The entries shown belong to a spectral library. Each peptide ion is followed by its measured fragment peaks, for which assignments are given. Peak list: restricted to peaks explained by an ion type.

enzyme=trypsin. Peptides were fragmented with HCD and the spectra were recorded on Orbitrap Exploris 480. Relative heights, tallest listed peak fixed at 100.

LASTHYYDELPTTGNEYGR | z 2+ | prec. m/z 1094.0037
1814.801  5 <y(15)>
1792.814  2 <b(16)>
1677.744  38 <y(14)>
1514.674  52 <y(13)>
1351.612  28 <y(12)>
1236.583  24 <y(11)>
1193.546  42 <b(10)>
1175.538  4 <b(10)-H2O>
1165.557  5 <a(10)>
1107.541  22 <y(10)>
1085.005  22 <parent-H2O 2+>
1080.462  25 <b(9)>
1062.443  3 <b(9)-H2O>
1037.463  4 <y(18) 2+>
1001.941  13 <y(17) 2+>
994.457  100 <y(9)>
977.430  4 <y(9)-NH3>
958.426  9 <y(16) 2+>
951.419  20 <b(8)>
907.903  24 <y(15) 2+>
897.404  5 <y(8)>
836.393  14 <b(7)>
808.393  4 <a(7)>
796.357  7 <y(7)>
695.310  10 <y(6)>
673.329  36 <b(6)>
655.319  4 <b(6)-H2O>
645.335  11 <a(6)>
638.289  3 <y(5)>
510.266  25 <b(5)>
492.256  8 <b(5)-H2O>
489.206  3 <internal STHY>
482.271  16 <a(5)>
395.204  7 <y(3)>
355.196  3 <b(4)-H2O>
326.145  3 <internal STH>
301.129  5 <internal HY>
239.114  3 <internal TH>
232.140  5 <y(2)>
185.128  3 <b(2)>
175.119  5 <y(1)>
110.071  9 <imm(H)>
Confidence in the match: 99%

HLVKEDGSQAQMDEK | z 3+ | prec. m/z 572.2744
993.424  11 <y(9)>
849.374  10 <y(7)>
789.377  7 <y(14) 2+>
733.337  11 <y(13) 2+ isotope>
732.837  10 <y(13) 2+>
721.319  30 <y(6)>
720.332  16 <b(13) 2+>
683.294  9 <y(12) 2+>
650.278  10 <y(5)>
597.304  9 <b(11) 2+>
566.599  21 <parent-NH3 3+>
566.269  15 <parent-H2O 3+>
522.219  10 <y(4)>
497.749  7 <b(9) 2+>
391.179  7 <y(3)>
361.695  13 <b(6) 2+>
350.220  9 <b(3)>
276.154  28 <y(2)>
258.144  24 <y(2)-H2O>
251.150  27 <b(2)>
223.155  16 <a(2)>
147.113  39 <y(1)>
130.087  17 <y(1)-NH3>
129.102  100 <y(1)-H2O>
110.071  61 <imm(H)>
102.055  8 <imm(E)>
101.071  9 <imm(Q)>
Confidence in the match: 99%

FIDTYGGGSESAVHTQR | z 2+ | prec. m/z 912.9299
1650.743  2 <b(16)>
1564.699  23 <y(15)>
1522.679  3 <b(15)>
1449.674  11 <y(14)>
1421.630  5 <b(14)>
1348.624  33 <y(13)>
1284.572  2 <b(13)>
1185.560  100 <y(12)>
1128.538  29 <y(11)>
1071.517  17 <y(10)>
1014.498  12 <y(9)>
927.462  9 <y(8)>
903.924  25 <parent-H2O 2+>
839.394  4 <y(16) 2+>
798.421  16 <y(7)>
782.852  28 <y(15) 2+>
773.848  7 <y(15)-H2O 2+>
725.338  20 <y(14) 2+>
716.837  3 <y(14)-H2O 2+ isotope>
716.339  3 <y(14)-H2O 2+>
711.390  7 <y(6)>
697.317  2 <b(6)>
674.816  11 <y(13) 2+>
622.286  5 <b(5)-H2O>
593.283  9 <y(12) 2+>
541.284  36 <y(4)>
477.234  17 <b(4)>
459.224  12 <b(4)-H2O>
404.225  17 <y(3)>
380.145  3 <internal DTY>
376.187  17 <b(3)>
362.135  4 <internal DTY-H2O>
303.177  7 <y(2)>
261.159  16 <b(2)>
233.164  34 <a(2)>
217.081  8 <internal DT>
175.119  8 <y(1)>
136.076  5 <imm(Y)>
120.081  19 <imm(F)>
Confidence in the match: 99%

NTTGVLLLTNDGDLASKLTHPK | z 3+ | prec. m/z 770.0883
1496.771  21 <y(14)>
1395.719  15 <y(13)>
1281.667  13 <y(12)>
1166.658  21 <y(11)>
1097.608  11 <y(21) 2+>
1047.089  44 <y(20) 2+>
1038.568  11 <y(20)-NH3 2+>
996.563  51 <y(19) 2+>
994.610  12 <y(9)>
968.048  17 <y(18) 2+>
918.515  100 <y(17) 2+>
910.010  14 <y(17)-NH3 2+>
881.515  20 <y(8)>
861.974  79 <y(16) 2+>
853.466  12 <y(16)-NH3 2+>
810.486  14 <y(7)>
805.431  92 <y(15) 2+>
796.923  13 <y(15)-NH3 2+>
796.429  12 <y(15)-H2O 2+>
748.889  72 <y(14) 2+>
698.363  23 <y(13) 2+>
682.380  14 <b(7)-NH3>
583.832  11 <y(11) 2+>
569.296  14 <b(6)-NH3>
473.240  17 <b(5)>
455.225  14 <b(5)-H2O>
381.226  12 <y(3)>
374.169  14 <b(4)>
371.231  13 <internal TGVL>
356.156  21 <b(4)-H2O>
299.135  18 <b(3)-H2O>
270.182  11 <internal GVL>
258.144  17 <internal TGV>
244.165  60 <y(2)>
227.175  20 <internal LL>
216.098  72 <b(2)>
199.180  20 <internal LL-CO>
198.087  11 <b(2)-H2O>
188.103  49 <a(2)>
185.128  20 <internal LA>
157.133  15 <internal LA-CO>
147.113  13 <y(1)>
129.102  32 <y(1)-H2O>
Confidence in the match: 99%

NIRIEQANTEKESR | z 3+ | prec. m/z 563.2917
1169.591  8 <b(10)>
939.500  20 <b(8)>
863.420  23 <y(7)>
846.394  13 <y(7)-NH3>
825.453  32 <b(7)>
754.419  33 <b(6)>
749.379  36 <y(6)>
722.363  11 <y(12)-NH3 2+>
713.865  19 <b(12) 2+>
705.359  8 <b(12)-NH3 2+>
648.331  31 <y(5)>
626.363  30 <b(5)>
557.622  100 <parent-NH3 3+>
557.292  69 <parent-H2O 3+>
519.288  36 <y(4)>
432.211  14 <y(7) 2+>
413.231  7 <b(7) 2+>
391.193  25 <y(3)>
377.715  14 <b(6) 2+>
375.193  19 <y(6) 2+>
373.183  8 <y(3)-H2O>
262.150  37 <y(2)>
260.147  11 <y(4) 2+>
228.134  7 <b(2)>
200.139  22 <a(2)>
175.119  33 <y(1)>
102.055  10 <imm(E)>
101.071  14 <imm(Q)>
Confidence in the match: 90%